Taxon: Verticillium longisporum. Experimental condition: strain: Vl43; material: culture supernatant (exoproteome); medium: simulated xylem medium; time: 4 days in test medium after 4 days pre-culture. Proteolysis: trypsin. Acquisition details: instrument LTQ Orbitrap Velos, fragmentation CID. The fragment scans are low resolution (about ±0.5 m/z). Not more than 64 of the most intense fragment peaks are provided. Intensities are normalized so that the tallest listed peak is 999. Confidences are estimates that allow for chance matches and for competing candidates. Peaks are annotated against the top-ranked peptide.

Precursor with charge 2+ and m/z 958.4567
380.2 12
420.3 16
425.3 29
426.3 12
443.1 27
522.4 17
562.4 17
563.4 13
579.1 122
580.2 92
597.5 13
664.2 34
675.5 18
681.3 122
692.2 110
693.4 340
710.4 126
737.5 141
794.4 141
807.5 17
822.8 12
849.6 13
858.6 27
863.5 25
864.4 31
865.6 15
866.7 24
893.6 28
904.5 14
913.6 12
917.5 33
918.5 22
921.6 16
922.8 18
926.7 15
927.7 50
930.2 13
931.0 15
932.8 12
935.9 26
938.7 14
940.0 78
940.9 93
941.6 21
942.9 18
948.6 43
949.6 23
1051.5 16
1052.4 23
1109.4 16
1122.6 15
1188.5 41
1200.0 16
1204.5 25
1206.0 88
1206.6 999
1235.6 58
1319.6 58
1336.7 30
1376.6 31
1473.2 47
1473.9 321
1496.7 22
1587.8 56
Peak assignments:
681.3  y6
794.4  y7
893.6  y8
1206.6  y11
1376.6  y13
1473.9  y14
737.5  y14²⁺
1587.8  y15
858.6  y16²⁺
443.1  b4
710.4  b7
1235.6  b12
1336.7  b13
1496.7  b14
664.2  y6-NH3
1188.5  y11-H2O
425.3  b4-H2O
579.1  b6-H2O
692.2  b7-H2O
693.4  b7-NH3
Possible peptides:
- EAQNPGLPSEVITC(cam)GESK, 99%
Modified residues: carbamidomethylation on C14
Chemical formula: C79H130N22O31S
Precursor error: -0.2 ppm
Matched intensity: 70%
Bond coverage: 10 of 17
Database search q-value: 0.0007
Termini: one end was not made by the enzyme
Order not shown by the fragments: E1-A2, G6-L7, P8-E10, G15-K18